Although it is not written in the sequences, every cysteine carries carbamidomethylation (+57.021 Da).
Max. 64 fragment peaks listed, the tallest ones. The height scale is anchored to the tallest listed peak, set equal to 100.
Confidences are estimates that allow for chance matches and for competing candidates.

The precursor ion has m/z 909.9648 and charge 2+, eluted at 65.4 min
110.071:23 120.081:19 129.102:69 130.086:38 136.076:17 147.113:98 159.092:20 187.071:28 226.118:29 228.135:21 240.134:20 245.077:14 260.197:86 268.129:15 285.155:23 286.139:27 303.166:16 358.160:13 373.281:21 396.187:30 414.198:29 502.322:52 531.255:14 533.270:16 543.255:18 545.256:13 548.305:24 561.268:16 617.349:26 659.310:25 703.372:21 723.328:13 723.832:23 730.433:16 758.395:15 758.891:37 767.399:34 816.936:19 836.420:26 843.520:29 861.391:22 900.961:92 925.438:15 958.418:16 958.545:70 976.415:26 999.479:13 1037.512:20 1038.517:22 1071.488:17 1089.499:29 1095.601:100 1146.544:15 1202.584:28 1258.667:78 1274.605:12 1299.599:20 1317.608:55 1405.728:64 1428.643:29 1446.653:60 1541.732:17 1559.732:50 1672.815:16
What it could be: {"EGVQFYHDLIDELLK": 0.99}
Chemical formula: C84H127N19O26
Theoretical neutral mass: 1817.9200 Da
Mass error: -2.7 ppm
Explained intensity: 87%
Precursor neutral mass: 1817.915 Da
Order not shown by the fragments: E1-G2
Annotation:
1095.601 y9
147.113 y1
900.961 prec-H2O²⁺
260.197 y2
1258.667 y10
958.545 y8
129.102 y1-H2O
1405.728 y11
1446.653 b12
1317.608 b11
502.322 y4
1559.732 b13
130.086 y1-NH3
758.891 y12-NH3²⁺
767.399 y12²⁺
396.187 b4-H2O
843.520 y7
1428.643 b12-H2O
1089.499 b9
414.198 b4
187.071 b2
1202.584 b10
286.139 b3
617.349 y5
976.415 b8
659.310 b11²⁺
548.305 y9²⁺
723.832 b12²⁺
285.155 int. GVQ
110.071 immonium H
861.391 b7
228.135 int. VQ
373.281 y3
703.372 y11²⁺
1299.599 b11-H2O
120.081 immonium F
816.936 y13²⁺
543.255 b5-H2O
1071.488 b9-H2O
1541.732 b13-H2O
136.076 immonium Y
1672.815 b14
730.433 y6
533.270 a5
561.268 b5
268.129 b3-H2O
758.395 y12-H2O²⁺
245.077 int. DE
545.256 b9²⁺
358.160 int. IDE

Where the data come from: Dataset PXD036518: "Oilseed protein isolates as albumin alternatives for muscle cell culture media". Experimental condition: organism: Brassica napus; material: rapeseed protein isolate; extract: alkaline extraction, acid precipitation, soluble at pH 7.2, ultrafiltration 3 kDa. Digestion protease: trypsin. Fragmentation was carried out by HCD, with Orbitrap Exploris 480 as the instrument.